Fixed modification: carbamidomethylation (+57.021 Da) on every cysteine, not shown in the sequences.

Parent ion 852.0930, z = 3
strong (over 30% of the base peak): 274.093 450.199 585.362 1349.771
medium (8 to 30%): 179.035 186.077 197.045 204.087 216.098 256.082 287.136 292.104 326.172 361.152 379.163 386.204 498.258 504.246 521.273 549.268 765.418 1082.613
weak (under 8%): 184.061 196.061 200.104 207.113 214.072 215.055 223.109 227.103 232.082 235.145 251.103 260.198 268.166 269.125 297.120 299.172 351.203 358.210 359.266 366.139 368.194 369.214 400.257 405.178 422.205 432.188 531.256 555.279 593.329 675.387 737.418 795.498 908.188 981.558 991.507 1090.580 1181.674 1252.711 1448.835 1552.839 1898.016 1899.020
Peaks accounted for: oxonium HexNAc-H2O = 186.077, internal QA = 200.104, oxonium HexNAc = 204.087, internal SQ = 216.098, a2+ = 223.109, internal PE = 227.103, b2+ = 251.103, y2+ = 260.198, internal AVP = 268.166, internal SQA-H2O = 269.125, oxonium NeuAc-H2O = 274.093, internal SQA = 287.136, oxonium NeuAc = 292.104, internal QAV = 299.172, internal PEV = 326.172, y3+ = 359.266, b3-H2O+ = 361.152, oxonium HexHexNAc = 366.139, internal PAVT = 369.214, b3+ = 379.163, internal SQAV = 386.204, a4+ = 422.205, b4-H2O+ = 432.188, b4+ = 450.199, internal PAVTE = 498.258, a5+ = 521.273, b5-H2O+ = 531.256, b5+ = 549.268, internal PAVTEG = 555.279, y5+ = 585.362, y13++ = 675.387, y7+ = 795.498, y9+ = 981.558, y10+ = 1082.613, y11+ = 1181.674, y12+ = 1252.711, y13+ = 1349.771, y14+ = 1448.835, Y0+ = 1898.016, Y0+ iso1 = 1899.020
Suggested sequence: YSQAVPAVTEGPIPEVLK and O-linked sugar of composition HexNAc1Hex1NeuAc1 (+656.228 Da), position not fixed by the fragments - 90%
Neutral mass: 2553.257 Da

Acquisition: The sample material stems from Homo sapiens. The protein sample was treated with trypsin for digestion. Acquired on Q Exactive HF.